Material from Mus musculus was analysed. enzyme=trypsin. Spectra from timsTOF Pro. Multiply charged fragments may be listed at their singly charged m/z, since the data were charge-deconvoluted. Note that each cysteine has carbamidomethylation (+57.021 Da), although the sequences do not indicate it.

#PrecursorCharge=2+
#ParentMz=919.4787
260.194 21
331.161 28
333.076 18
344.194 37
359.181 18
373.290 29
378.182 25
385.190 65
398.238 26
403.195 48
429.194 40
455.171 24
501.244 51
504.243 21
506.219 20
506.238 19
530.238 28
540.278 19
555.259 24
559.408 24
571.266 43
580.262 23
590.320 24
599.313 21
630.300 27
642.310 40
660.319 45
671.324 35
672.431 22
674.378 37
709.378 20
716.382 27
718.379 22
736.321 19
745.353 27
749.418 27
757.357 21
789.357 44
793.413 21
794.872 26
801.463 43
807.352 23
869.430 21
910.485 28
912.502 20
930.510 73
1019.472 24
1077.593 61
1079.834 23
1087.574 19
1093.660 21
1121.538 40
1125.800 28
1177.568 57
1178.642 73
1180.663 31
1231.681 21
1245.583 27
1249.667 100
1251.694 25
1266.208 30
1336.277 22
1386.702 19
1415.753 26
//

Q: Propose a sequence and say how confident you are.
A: ALMSWATFEEDLALLK, high, 99%

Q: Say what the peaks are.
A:
260.194	y2
385.190	b4-H2O
403.195	b4
506.238	int WATF
571.266	b5-H2O
642.310	b6-H2O
660.319	b6
672.431	y6
709.378	y12-H2O++
718.379	y12++
801.463	y7
910.485	prec-H2O++
912.502	y8-H2O
930.510	y8
1019.472	b9-H2O
1077.593	y9
1178.642	y10
1231.681	y11-H2O
1249.667	y11

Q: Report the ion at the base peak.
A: It is y11 at m/z 1249.667: the last 11 residues (ATFEEDLALLK), charge 1+.

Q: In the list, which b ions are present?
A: b4 and b6.

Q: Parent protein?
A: Nesprin-2 (Syne2, Q6ZWQ0), residues 586 to 601.